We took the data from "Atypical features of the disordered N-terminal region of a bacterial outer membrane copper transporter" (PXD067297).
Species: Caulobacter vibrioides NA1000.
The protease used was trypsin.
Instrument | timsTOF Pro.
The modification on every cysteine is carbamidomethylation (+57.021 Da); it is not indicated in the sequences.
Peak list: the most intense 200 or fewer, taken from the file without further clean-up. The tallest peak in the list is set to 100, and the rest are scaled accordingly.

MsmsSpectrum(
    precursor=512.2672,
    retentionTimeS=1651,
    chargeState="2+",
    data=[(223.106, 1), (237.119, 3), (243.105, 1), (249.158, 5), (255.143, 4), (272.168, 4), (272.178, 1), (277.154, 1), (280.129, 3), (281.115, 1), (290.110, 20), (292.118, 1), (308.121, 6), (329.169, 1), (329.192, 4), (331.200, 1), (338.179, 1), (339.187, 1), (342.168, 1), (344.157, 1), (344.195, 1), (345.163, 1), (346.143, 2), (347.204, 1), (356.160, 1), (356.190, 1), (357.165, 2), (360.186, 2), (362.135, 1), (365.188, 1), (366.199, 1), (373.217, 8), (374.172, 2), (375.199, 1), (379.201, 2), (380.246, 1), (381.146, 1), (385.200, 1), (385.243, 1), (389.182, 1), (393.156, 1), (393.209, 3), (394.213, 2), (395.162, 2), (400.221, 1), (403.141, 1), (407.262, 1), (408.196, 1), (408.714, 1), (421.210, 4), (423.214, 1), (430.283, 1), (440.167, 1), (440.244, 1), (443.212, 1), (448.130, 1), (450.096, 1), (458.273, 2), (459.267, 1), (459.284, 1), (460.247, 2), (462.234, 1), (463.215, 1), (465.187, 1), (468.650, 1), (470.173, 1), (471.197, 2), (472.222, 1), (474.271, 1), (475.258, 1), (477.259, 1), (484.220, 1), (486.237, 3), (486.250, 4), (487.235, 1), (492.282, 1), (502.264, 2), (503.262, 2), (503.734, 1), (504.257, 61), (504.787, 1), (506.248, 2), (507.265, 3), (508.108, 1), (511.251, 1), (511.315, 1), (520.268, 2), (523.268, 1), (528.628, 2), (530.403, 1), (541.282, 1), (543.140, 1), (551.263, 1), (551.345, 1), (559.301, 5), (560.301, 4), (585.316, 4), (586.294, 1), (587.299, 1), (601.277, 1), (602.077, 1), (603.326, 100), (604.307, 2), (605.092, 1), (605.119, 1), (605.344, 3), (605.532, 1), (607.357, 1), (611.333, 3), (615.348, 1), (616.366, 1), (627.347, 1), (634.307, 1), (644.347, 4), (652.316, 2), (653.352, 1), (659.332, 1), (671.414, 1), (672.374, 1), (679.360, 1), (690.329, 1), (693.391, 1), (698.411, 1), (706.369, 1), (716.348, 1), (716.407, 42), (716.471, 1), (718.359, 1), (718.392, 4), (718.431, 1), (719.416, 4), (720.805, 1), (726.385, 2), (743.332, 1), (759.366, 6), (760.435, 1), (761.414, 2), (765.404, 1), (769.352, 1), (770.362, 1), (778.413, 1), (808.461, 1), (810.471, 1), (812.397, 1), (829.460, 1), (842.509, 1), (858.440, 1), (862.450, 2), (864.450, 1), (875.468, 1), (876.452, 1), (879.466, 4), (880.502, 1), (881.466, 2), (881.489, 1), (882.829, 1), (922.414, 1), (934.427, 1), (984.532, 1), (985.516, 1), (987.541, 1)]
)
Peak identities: 272.168 y2+ | 373.217 y3+ | 504.257 y4+ | 603.326 y5+ | 716.407 y6+ | 879.466 y7+ | 440.244 y7++ | 308.121 b3+ | 421.210 b4+ | 520.268 b5+ | 255.143 y2-NH3+ | 356.190 y3-NH3+ | 486.250 y4-H2O+ | 585.316 y5-H2O+ | 586.294 y5-NH3+ | 698.411 y6-H2O+ | 862.450 y7-NH3+ | 290.110 b3-H2O+ | 502.264 b5-H2O+ | 280.129 a3+ | 393.209 a4+ | 492.282 a5+ | 249.158 YI-CO internal | 277.154 YI internal | 344.195 IVM internal
Peptide: GSYIVMTPR - 99%
Mods: none; Calculated monoisotopic mass: 1022.5219 Da; Precursor mass error: -2.0 ppm; Bonds covered: 6 of 8; Source protein: Tol-Pal system protein TolB (tolB, Q9A3H4); Protein positions: 199-207; Organism: Caulobacter vibrioides; Order not shown by the fragments: G1-S2, P8-R9